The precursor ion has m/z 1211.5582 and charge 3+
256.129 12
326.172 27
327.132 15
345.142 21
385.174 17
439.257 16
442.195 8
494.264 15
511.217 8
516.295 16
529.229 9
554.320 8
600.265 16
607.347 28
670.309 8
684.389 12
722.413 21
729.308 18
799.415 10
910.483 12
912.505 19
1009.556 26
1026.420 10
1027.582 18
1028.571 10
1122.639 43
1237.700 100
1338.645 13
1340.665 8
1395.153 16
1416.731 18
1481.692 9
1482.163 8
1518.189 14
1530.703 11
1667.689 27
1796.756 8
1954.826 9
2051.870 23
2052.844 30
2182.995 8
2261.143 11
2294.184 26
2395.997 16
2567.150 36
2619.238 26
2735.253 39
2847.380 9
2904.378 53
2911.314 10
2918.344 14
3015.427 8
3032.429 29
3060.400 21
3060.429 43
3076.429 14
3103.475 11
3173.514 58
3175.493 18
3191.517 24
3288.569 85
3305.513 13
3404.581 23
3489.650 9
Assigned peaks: 554.320 is y5; 722.413 is y7; 1027.582 is y10; 1237.700 is y12; 2619.238 is y23; 2847.380 is y25; 2904.378 is y26; 3191.517 is y29; 3288.569 is y30; 345.142 is b4; 442.195 is b5; 529.229 is b6; 600.265 is b7; 729.308 is b8; 2395.997 is b22; 2911.314 is b27; 3305.513 is b31; 3404.581 is b32; 439.257 is y4-H2O; 607.347 is y6-H2O; 912.505 is y9-H2O; 1009.556 is y10-H2O; 1122.639 is y11-H2O; 3015.427 is y27-H2O; 3173.514 is y29-H2O; 327.132 is b4-H2O; 511.217 is b6-H2O; 256.129 is int. PSA; 326.172 is int. DPL; 385.174 is int. PSAE; 494.264 is int. PAPEV; 516.295 is int. PLPAH
Call: AASDPSAEGLDDEDRPYETFNDPLPAHPAPEVLP (0.90)
Chemical formula: C159H234N40O58 | Precursor error: -1.7 ppm | Intensity explained: 59% | Cleavages seen: 13 of 33 | Organism: Streptomyces rimosus

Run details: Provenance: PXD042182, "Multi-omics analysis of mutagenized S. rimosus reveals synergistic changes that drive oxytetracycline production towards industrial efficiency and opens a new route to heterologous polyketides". Origin (species): Streptomyces rimosus subsp. rimosus. Proteolysis was carried out with trypsin. Instrument: Q Exactive HF. Charge deconvolution was applied to those fragments whose charge was readable.